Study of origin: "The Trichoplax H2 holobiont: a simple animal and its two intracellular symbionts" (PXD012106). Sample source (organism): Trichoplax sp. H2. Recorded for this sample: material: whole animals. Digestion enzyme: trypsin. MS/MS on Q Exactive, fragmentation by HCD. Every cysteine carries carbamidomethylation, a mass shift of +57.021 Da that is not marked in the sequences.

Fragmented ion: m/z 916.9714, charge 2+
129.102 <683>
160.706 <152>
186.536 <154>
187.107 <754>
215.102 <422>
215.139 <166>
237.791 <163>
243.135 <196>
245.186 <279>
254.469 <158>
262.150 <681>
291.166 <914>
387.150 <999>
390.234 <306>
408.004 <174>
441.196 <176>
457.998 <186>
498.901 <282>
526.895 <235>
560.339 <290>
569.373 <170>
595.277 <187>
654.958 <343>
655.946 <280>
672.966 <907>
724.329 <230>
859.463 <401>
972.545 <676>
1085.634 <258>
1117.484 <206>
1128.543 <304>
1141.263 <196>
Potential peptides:
1. DVGDVDFLINNAGIVSGK | very likely, 90%
Modified residues: none; Calculated monoisotopic mass: 1831.9316 Da; Share of listed intensity explained: 49%; Backbone bonds with an ion: 8 of 17; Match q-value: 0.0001; Protein: Epidermal retinol dehydrogenase 2 (TRIADDRAFT_62171, B3SD14); Observed mass: 1831.928 Da; Order not shown by the fragments: D1-V2, G3-D4, V5-F7, N10-A12, G13-I14, S16-K18
Peaks accounted for: y3 = 291.17, y4 = 390.23, y6 = 560.34, y9 = 859.46, y10 = 972.55, y11 = 1085.63, b2 = 215.10, b4 = 387.15, y1-H2O = 129.10, a2 = 187.11